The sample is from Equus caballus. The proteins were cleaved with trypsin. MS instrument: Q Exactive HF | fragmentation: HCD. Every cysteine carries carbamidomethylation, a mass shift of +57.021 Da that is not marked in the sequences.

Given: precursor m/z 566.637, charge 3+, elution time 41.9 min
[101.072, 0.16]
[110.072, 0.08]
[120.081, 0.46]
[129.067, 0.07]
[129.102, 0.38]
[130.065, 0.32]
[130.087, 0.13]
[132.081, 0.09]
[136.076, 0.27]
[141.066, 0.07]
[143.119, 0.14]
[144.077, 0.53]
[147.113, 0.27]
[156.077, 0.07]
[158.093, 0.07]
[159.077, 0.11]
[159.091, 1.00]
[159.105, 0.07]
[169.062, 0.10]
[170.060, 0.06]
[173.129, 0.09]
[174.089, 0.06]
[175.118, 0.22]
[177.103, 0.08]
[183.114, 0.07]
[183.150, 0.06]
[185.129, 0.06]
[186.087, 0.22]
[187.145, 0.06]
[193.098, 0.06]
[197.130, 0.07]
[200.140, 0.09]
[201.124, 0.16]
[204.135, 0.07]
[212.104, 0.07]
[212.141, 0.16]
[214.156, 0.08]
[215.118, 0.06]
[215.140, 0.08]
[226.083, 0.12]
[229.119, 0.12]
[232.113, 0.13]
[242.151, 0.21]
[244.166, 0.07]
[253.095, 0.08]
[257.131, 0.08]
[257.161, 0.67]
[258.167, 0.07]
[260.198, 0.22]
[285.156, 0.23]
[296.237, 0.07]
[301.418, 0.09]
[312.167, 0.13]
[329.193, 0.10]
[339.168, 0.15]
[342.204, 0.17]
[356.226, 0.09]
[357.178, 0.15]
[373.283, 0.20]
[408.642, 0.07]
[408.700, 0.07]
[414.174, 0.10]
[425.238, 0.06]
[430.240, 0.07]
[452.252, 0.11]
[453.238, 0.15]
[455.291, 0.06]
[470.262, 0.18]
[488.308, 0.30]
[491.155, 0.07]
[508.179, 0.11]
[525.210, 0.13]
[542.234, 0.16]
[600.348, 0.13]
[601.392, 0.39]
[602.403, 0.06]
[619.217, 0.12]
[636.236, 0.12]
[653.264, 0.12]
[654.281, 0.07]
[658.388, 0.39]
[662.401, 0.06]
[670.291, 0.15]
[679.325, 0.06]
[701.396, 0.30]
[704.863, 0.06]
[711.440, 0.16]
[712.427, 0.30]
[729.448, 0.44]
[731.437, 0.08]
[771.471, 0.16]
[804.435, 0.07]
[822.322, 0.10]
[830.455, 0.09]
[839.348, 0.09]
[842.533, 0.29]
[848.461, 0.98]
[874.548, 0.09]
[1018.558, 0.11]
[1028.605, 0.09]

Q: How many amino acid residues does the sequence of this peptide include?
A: Its length is 14 residues.

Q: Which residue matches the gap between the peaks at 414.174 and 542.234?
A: Subtraction gives 128.060, which matches the residue mass of glutamine (Q) (128.059).

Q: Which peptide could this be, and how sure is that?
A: ANNNQQWLQIDLLK (near certain, 99%)

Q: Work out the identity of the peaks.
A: imm Q at 101.072, y1-H2O at 129.102, y1-NH3 at 130.087, y1 at 147.113, a2 at 158.093, imm W at 159.091, b2-NH3 at 169.062, b2 at 186.087, y3 2+ at 187.145, y2 at 260.198, int IDL at 342.204, y6-H2O 2+ at 356.226, int QID at 357.178, y3 at 373.283, b4 at 414.174, int LQID at 470.262, y4 at 488.308, b5-NH3 at 525.210, b5 at 542.234, y5 at 601.392, b6-NH3 at 653.264, b6 at 670.291, y6-H2O at 711.440, y6-NH3 at 712.427, y6 at 729.448, b7-NH3 at 839.348, y7 at 842.533, y8 at 1028.605

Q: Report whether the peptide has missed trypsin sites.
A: Missed sites: 0.

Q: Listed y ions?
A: y1, y2, y3, y4, y5, y6, y7 and y8.

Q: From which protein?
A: Coagulation factor V (F5, F7DZ01), residues 2158 to 2171.

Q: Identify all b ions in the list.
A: b2, b4, b5 and b6.